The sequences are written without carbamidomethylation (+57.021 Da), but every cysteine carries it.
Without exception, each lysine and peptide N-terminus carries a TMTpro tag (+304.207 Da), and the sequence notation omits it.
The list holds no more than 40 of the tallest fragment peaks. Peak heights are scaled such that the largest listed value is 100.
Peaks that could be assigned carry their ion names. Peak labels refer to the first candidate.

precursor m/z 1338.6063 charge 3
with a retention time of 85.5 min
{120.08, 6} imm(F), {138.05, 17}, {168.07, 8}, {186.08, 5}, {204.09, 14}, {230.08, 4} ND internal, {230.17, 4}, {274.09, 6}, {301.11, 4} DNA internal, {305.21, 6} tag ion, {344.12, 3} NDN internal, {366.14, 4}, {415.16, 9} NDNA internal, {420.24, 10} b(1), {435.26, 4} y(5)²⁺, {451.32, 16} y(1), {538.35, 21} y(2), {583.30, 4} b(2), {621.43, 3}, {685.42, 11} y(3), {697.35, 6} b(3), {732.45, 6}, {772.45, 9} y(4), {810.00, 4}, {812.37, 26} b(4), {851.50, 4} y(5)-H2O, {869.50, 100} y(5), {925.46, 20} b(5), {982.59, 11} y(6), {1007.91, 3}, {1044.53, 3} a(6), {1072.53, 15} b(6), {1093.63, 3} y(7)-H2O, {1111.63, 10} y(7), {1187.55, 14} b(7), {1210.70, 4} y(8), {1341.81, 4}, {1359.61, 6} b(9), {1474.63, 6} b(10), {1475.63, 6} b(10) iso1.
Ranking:
1. DYNDLFDGDDMS(ph)NAGDFLNDNAVEIPSFSK, probability 0.99
PTMs: phosphorylation on S12 | Elemental formula: C159[13C]14H256N37[15N]4O64PS | Bond coverage: 17 of 29 | Species: Homo sapiens

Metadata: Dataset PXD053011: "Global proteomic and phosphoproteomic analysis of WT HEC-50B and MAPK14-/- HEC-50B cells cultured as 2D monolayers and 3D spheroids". This sample is of Homo sapiens origin. Sample conditions: strain: HEC-50B; material: cells; time: 12 days culture; extract: phosphopeptides (Fe-NTA enrichment); mixed conditions: wild type and MAPK14 knockout, 2D monolayer and 3D spheroid; fraction: 1. Protease: trypsin. Fragmentation was carried out by HCD, with Orbitrap Exploris 480 as the instrument.